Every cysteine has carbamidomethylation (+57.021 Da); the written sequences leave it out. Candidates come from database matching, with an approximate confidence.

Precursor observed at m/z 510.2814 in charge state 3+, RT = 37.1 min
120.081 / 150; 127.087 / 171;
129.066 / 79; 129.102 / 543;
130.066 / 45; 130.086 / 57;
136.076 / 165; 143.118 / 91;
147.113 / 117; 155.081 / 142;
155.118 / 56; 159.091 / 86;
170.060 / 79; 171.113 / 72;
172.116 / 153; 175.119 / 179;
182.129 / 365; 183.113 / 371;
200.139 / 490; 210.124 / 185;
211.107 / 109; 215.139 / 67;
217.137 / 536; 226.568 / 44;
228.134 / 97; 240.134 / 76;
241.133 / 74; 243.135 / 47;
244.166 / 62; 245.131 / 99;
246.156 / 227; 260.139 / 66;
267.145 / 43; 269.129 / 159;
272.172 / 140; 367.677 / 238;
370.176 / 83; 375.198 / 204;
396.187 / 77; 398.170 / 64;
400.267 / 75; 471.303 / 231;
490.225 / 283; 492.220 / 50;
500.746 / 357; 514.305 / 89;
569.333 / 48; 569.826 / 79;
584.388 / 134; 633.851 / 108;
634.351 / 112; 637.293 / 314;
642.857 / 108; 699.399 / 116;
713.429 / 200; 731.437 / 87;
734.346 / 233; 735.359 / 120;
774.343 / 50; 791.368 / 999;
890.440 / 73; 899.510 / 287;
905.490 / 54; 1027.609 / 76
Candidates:
- MLEQKWEIAKPR: 99%
Elemental formula: C69H113N19O18S
Monoisotopic mass: 1527.8232 Da
Explained intensity: 26%
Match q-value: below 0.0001
From protein: Metal-dependent carboxypeptidase (Ferpe_0864, H9UBT5)
Residues: 102-113
Measured neutral mass: 1527.822 Da
Peptide ends: one end was not made by the enzyme
Stretches of unproven order: E3-Q4
Matched peaks:
ion	m/z
immonium W	159.091
y1+	175.119
a2+	217.137
b2+	245.131
y2+	272.172
y3+	400.267
y4+	471.303
y8++	514.305
y9-H2O++	569.333
y9-NH3++	569.826
y5+	584.388
y10-H2O++	633.851
y10-H2O++ M+1	634.351
y10++	642.857
y11++	699.399
y6+	713.429
y7+	899.510
y8+	1027.609

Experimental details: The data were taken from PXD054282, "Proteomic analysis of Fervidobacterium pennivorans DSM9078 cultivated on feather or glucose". Organism of origin: Fervidobacterium pennivorans DSM 9078. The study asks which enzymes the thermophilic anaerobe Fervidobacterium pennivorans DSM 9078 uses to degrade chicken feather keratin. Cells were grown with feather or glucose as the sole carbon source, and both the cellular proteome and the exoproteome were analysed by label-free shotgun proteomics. The sample: strain: DSM 9078; genome: CP003260. Digestion enzyme: trypsin. Run on Orbitrap Exploris 480.